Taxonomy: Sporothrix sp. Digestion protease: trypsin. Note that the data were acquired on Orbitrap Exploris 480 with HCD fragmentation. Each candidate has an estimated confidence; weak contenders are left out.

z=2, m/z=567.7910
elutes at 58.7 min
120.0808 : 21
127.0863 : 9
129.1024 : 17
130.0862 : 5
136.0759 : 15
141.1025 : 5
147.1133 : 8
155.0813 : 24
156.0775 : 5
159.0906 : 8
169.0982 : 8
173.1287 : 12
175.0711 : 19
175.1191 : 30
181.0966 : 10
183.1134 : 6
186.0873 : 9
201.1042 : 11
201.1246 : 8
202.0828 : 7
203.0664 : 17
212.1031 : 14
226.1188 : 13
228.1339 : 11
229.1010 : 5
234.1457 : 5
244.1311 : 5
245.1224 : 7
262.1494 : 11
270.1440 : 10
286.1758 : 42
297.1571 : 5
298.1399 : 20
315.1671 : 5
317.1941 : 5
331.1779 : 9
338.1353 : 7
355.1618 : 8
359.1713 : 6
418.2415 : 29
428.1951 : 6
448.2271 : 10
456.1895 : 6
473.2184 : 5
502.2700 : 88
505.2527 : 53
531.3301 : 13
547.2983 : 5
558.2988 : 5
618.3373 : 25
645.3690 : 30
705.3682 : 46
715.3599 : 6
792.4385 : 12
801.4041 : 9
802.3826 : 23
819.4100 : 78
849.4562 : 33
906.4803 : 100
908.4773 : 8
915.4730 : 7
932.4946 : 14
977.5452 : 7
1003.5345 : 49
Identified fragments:
175.1191	y1 +R
317.1941	y3 +AA
418.2415	y4 +T
531.3301	y5 +I
645.3690	y6 +N
792.4385	y7 +F
849.4562	y8 +G
906.4803	y9 +G
1003.5345	y10 +P
502.2700	y10^2
229.1010	b2 +MP
201.1042	a2
212.1031	int PGG
226.1188	int TAA-18
244.1311	int TAA
286.1758	int ITA
359.1713	int PGGF
473.2184	int PGGFN
120.0808	imm. F
Shortlist:
1) MPGGFNITAAR [99%]
Modifications: none
Elemental formula: C49H79N15O14S
Calculated monoisotopic mass: 1133.5652 Da
Error: +2.0 ppm
Explained intensity: 46%
Cleavages seen: 9 of 10
Stretches of unproven order: none
Probably mixed in: DSLNSLGWSR, charge 2, m/z 567.78; its peaks: b2 203.0664, y2 262.1494, y4 505.2527, y5 618.3373, y6 705.3682, y7 819.4100, y8 932.4946